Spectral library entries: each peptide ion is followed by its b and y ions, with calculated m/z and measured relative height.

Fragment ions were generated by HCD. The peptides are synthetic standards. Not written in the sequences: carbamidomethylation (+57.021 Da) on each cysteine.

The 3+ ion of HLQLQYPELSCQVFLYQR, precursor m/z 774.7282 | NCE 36
175.119 370 y1
251.150 220 b2
303.178 200 y2
310.679 70 b5 2+
379.209 200 b3
466.241 380 y3
492.293 260 b4
579.325 380 y4
605.317 60 b10 2+
620.352 509 b5
726.393 999 y5
783.415 699 b6
825.462 480 y6
953.520 260 y7
1009.510 310 b8
1010.503 120 b16 2+
1113.551 220 y8
1200.583 370 y9
1209.626 70 b10
1313.667 90 y10

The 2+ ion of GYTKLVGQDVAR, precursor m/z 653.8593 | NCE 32
175.119 150 y1
221.092 120 b2
246.156 30 y2
322.140 100 b3
345.224 150 y3
450.235 40 b4
460.251 40 y4
493.293 150 y9 2+
543.817 150 y10 2+
563.319 260 b5
588.310 70 y5
645.331 859 y6
662.387 80 b6
744.400 989 y7
857.484 999 y8
962.494 20 b9
985.579 160 y9
1086.627 90 y10

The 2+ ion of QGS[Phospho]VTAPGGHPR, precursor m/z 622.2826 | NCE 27
175.119 20 y1
186.087 20 b2
272.172 130 y2
310.667 40 y6 2+
346.185 10 y7 2+
353.086 30 b3
396.709 40 y8 2+
409.231 30 y3
446.243 20 y9 2+
523.274 40 y5
529.743 20 y10 2+
620.326 999 y6
624.239 10 b6
691.363 270 y7
792.411 330 y8
891.480 70 y9

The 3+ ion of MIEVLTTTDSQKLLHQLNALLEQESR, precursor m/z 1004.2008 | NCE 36
175.119 110 y1
245.132 769 b2
262.151 210 y2
374.174 999 b3
391.194 40 y3
473.243 220 b4
519.252 200 y4
648.295 170 y5
719.376 70 y12 2+
761.379 190 y6
874.463 120 y7
896.507 40 y15 2+
945.500 170 y8
960.537 20 y16 2+
1004.053 100 y17 2+
1059.543 330 y9
1061.566 100 y18 2+
1112.090 20 y19 2+
1162.614 60 y20 2+
1172.627 350 y10
1213.138 150 y21 2+
1300.686 290 y11
1437.745 400 y12
1550.828 240 y13
1663.913 130 y14

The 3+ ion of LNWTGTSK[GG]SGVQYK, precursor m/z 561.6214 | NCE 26
147.113 170 y1
228.134 460 b2
310.176 160 y2
438.235 130 y3
462.251 120 y7 2+
505.767 170 y8 2+
515.261 60 b4
556.291 160 y9 2+
584.801 240 y10 2+
594.325 270 y5
635.325 440 y11 2+
681.357 589 y6
728.365 999 y12 2+
768.876 80 b13 2+
785.386 539 y13 2+
923.495 70 y7
1010.527 90 y8
1168.596 200 y10
1269.643 100 y11

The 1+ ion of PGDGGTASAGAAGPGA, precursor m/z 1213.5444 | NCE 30
270.108 390 b3
327.130 360 b4
372.188 480 y5
384.151 400 b5
443.225 210 y6
485.199 460 b6
500.246 350 y7
556.236 639 b7
571.283 290 y8
643.268 470 b8
658.315 380 y9
714.305 919 b9
771.327 400 b10
842.364 999 b11
1124.497 490 b15

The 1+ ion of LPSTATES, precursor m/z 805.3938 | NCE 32
211.144 938 b2
235.092 136 y2
298.176 444 b3
336.140 210 y3
399.224 579 b4
470.261 863 b5
508.225 173 y5
571.309 296 b6
692.310 999 y7
700.351 456 b7